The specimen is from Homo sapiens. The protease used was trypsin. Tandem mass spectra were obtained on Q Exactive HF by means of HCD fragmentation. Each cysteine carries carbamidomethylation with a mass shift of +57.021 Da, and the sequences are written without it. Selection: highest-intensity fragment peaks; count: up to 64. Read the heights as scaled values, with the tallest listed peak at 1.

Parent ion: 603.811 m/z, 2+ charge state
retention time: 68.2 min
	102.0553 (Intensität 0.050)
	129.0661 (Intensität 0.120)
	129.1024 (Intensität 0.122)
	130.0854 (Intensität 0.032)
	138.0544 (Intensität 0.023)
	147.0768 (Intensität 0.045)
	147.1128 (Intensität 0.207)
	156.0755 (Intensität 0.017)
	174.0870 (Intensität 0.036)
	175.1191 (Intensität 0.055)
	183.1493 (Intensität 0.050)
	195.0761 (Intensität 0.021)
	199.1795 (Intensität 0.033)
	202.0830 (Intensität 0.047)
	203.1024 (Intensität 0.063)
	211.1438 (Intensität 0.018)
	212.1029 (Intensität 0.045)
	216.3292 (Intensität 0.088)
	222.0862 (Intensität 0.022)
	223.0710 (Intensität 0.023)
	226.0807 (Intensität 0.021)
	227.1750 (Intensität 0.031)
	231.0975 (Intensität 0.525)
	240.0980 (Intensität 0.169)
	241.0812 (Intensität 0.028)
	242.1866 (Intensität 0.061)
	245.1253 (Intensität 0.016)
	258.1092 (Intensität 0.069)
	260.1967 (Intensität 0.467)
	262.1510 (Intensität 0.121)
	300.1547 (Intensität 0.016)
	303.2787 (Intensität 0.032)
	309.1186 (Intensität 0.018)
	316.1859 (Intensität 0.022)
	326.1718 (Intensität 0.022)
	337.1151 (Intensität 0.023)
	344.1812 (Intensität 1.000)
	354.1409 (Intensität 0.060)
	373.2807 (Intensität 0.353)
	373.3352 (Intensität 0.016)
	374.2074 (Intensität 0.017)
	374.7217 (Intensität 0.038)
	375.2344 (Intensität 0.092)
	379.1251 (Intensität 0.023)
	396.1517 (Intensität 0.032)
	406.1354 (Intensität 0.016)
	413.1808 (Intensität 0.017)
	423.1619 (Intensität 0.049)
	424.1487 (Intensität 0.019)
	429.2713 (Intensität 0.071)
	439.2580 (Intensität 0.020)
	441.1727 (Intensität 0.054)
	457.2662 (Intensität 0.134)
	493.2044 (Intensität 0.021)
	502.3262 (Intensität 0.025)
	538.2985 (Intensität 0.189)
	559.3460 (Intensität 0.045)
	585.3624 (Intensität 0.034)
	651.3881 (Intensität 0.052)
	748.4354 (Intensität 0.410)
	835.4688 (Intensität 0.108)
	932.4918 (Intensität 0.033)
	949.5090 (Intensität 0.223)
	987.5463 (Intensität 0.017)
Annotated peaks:
175.1191 y1
262.1510 y2
375.2344 y3
538.2985 y4
651.3881 y5
748.4354 y6
374.7217 y6 2+
835.4688 y7
949.5090 y8
258.1092 b2
245.1253 y2-NH3
932.4918 y8-NH3
240.0980 b2-H2O
241.0812 b2-NH3
354.1409 b3-H2O
441.1727 b4-H2O
102.0553 a1
374.2074 int(PIY)
Sequence: EQNSPIYISR
How sure: 99%
Modifications: none | Share of listed intensity explained: 30% | Backbone bonds with an ion: 8 of 9 | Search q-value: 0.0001 | Residues whose order the peaks leave open: E1-Q2